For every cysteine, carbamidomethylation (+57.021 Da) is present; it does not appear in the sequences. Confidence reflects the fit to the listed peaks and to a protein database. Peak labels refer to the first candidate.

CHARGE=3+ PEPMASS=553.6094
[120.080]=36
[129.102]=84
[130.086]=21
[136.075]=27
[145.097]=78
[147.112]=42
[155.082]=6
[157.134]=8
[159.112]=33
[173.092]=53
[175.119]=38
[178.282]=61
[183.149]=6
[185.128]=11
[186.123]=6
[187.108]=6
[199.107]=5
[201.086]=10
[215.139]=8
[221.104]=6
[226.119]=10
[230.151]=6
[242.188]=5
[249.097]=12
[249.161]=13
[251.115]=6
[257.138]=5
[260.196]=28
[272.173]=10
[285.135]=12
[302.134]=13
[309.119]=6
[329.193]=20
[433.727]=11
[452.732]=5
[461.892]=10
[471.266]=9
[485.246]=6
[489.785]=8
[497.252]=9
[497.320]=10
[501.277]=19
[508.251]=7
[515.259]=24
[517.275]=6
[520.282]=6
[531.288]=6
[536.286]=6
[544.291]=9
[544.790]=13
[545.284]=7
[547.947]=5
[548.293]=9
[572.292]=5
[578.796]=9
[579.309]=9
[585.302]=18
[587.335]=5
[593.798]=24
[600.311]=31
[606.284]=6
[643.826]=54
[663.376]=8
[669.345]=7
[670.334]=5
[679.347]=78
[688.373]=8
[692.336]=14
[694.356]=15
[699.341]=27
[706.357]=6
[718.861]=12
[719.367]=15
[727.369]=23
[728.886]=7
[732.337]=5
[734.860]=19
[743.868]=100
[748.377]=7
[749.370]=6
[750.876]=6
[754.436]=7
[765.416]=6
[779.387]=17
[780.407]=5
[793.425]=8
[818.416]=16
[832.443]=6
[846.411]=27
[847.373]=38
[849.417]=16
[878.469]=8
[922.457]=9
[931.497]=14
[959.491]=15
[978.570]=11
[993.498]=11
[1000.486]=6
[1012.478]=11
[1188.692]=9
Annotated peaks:
743.868	y13++
145.097	a2
679.347	y12++
643.826	y11++
173.092	b2
175.119	y1
600.311	y10++
136.075	imm. Y
515.259	y8++
734.860	y13-H2O++
779.387	y14++
849.417	y7-NH3
302.134	b3
1012.478	y8-NH3
433.727	y7++
272.173	y2
748.377	y6-NH3
155.082	b2-H2O
Proposed peptides: {"TAEASGLYTYSSRPR": 0.99}
Modified residues: none
Calculated mass: 1657.8060 Da
Precursor error: +0.2 ppm
Explained intensity: 36%
Observed mass: 1657.806 Da

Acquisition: Derived from Mus musculus. Experimental condition: material: chromatoid body from testis; genotype: control (Smg6 floxed, Ngn3-Cre negative); extract: DDX4 immunoprecipitation (chromatoid body isolation). Protease used: trypsin. Instrument: LTQ Orbitrap Elite; fragmentation: HCD.